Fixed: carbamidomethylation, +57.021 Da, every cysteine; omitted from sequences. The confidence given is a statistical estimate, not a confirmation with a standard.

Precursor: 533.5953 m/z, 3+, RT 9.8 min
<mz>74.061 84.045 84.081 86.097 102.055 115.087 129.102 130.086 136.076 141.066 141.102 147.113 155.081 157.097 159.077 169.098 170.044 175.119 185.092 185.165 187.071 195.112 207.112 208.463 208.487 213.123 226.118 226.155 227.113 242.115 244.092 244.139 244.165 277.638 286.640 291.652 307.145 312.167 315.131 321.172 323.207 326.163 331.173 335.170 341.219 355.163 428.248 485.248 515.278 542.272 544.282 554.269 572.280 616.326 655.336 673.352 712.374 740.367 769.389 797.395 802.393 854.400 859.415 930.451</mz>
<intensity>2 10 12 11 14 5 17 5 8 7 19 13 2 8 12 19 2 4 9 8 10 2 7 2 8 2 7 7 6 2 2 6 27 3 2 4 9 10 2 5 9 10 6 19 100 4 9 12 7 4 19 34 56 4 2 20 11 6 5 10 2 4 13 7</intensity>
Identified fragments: 74.06: y1²⁺; 84.05: immonium E-H2O; 84.08: immonium K-NH3; 102.06: immonium E; 129.10: y1-H2O; 130.09: y1-NH3; 141.07: GT-H2O internal; 141.10: PA-CO internal; 147.11: y1; 155.08: PG internal; 157.10: SP-CO internal; 159.08: GT internal; 169.10: PA internal; 185.09: SP internal; 187.07: GE internal; 195.11: PP internal; 226.12: PAG internal; 226.16: y2-H2O; 227.11: b2-NH3; 242.12: SPG internal; 244.09: GEG internal; 244.14: b2; 244.17: y2; 277.64: b6-H2O²⁺; 286.64: b6²⁺; 315.13: AGEG internal; 323.21: y3-H2O; 326.16: b7-H2O²⁺; 331.17: b3; 335.17: b7²⁺; 341.22: y3; 355.16: PAGE internal; 428.25: y4; 485.25: b5; 515.28: y5; 544.28: a6; 554.27: b6-H2O; 572.28: b6; 616.33: y6; 655.34: y7-H2O; 673.35: y7; 712.37: a8; 740.37: b8; 797.40: b9; 802.39: y8; 859.42: y9; 930.45: y10
Peptide matches: {"SRSPGSPAGEGTSSPPK": "99%"}
Monoisotopic mass: 1597.7696 Da
Precursor error: -3.5 ppm
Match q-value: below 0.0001
Protein: Class II aldolase/adducin N-terminal domain-containing protein (ADD1, A0ABI7ZVS1)
Position in protein: 353-369
Precursor neutral mass: 1597.764 Da

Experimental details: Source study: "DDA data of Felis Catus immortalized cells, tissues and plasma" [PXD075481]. This sample is of Felis catus origin. Enzymatic digestion was performed using trypsin. Data were collected with HCD fragmentation on Q Exactive HF.